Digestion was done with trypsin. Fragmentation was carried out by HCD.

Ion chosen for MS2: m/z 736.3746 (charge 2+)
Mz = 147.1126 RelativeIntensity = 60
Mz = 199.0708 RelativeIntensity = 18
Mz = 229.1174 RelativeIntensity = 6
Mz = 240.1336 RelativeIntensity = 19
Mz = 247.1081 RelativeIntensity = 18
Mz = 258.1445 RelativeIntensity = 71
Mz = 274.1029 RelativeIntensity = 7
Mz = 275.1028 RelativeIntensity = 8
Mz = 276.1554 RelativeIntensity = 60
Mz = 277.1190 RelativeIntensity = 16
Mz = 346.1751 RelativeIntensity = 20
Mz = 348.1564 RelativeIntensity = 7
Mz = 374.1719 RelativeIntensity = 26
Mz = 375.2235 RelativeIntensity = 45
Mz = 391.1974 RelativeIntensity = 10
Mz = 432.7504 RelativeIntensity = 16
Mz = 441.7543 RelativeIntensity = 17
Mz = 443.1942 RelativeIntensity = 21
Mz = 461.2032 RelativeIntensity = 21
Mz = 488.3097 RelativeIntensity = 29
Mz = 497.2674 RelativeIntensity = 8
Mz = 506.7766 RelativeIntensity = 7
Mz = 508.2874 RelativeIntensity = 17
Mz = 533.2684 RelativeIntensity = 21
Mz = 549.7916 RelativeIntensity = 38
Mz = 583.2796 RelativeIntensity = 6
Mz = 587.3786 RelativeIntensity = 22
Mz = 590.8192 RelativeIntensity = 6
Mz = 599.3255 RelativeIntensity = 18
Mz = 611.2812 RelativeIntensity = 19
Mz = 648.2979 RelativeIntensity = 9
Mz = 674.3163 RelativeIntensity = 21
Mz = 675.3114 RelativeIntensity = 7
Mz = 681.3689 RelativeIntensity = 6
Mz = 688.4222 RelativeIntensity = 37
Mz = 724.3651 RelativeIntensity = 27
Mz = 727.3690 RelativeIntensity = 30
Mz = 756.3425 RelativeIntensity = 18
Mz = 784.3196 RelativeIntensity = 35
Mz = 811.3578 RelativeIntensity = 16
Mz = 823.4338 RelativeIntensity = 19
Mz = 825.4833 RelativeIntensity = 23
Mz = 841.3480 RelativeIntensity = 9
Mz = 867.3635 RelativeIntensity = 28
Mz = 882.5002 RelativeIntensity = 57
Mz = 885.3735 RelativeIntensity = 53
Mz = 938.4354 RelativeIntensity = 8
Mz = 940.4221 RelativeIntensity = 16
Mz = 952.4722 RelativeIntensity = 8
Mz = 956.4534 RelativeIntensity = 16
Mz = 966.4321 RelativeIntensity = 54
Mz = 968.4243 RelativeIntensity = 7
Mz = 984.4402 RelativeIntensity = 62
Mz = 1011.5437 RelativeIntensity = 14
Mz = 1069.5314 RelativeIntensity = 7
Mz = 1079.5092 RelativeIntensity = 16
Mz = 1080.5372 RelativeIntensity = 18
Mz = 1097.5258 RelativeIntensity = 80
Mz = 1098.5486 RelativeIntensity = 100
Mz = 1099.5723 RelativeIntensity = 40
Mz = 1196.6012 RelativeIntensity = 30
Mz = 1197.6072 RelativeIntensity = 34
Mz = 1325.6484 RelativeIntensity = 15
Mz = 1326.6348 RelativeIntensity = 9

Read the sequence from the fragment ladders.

The precursor sits at m/z 736.3746 with charge 2+, so the neutral mass is 1470.735 Da.

y ladder, read from the C-terminal end, beginning with water plus a proton (19.018):
y1 147.1126: +128.0948 = K
y2 276.1554: +129.0428 = E
y3 375.2235: +99.0681 = V
y4 488.3097: +113.0862 = L/I
y5 587.3786: +99.0689 = V
y6 688.4222: +101.0436 = T
y7 825.4833: +137.0611 = H
y8 882.5002: +57.0169 = G
y9 1011.5437: +129.0435 = E
How far from the last y ion to MH+? 460.20 = an unassigned stretch

We read the b series from the N-terminus, starting from a proton (1.007):
b 275.1028: +274.0955 = an unassigned stretch
b 374.1719: +99.0691 = V
b 461.2032: +87.0313 = S
b 784.3196: +323.1164 = an unassigned stretch
b 885.3735: +101.0539 = T
b 984.4402: +99.0667 = V
b 1097.5258: +113.0856 = L/I
b 1196.6012: +99.0754 = V
b 1325.6484: +129.0472 = E
Last b ion to whole peptide (MH+, less water): 128.08 = K

Reading, N- to C-terminus: <gap 274.0955>VSEGHTVLVEK (unresolved stretches are given as masses). Read L as L or I.

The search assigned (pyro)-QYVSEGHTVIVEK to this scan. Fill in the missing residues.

(pyro)-QY accounts for the 274.0955 gap (calc. 274.095).
Peptide mass: 1470.735 Da (calculated).

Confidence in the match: 99%
Marked peaks:
147.11 y1
229.12 internal-VE
247.11 a2
258.14 y2-H2O
274.10 internal-SEG
275.10 b2
276.16 y2
346.18 a3
374.17 b3
375.22 y3
432.75 y8-H2O^2
441.75 y8^2
443.19 b8^2
461.20 b4
488.31 y4
497.27 y9-H2O^2
549.79 y10^2
587.38 y5
590.82 y11-NH3^2
599.33 y11^2
688.42 y6
727.37 parent-H2O^2
784.32 b7
825.48 y7
867.36 b8-H2O
882.50 y8
885.37 b8
956.45 a9
966.43 b9-H2O
984.44 b9
1011.54 y9
1069.53 a10
1079.51 b10-H2O
1097.53 b10
1196.60 b11
1197.61 b11 M+1
1325.65 b12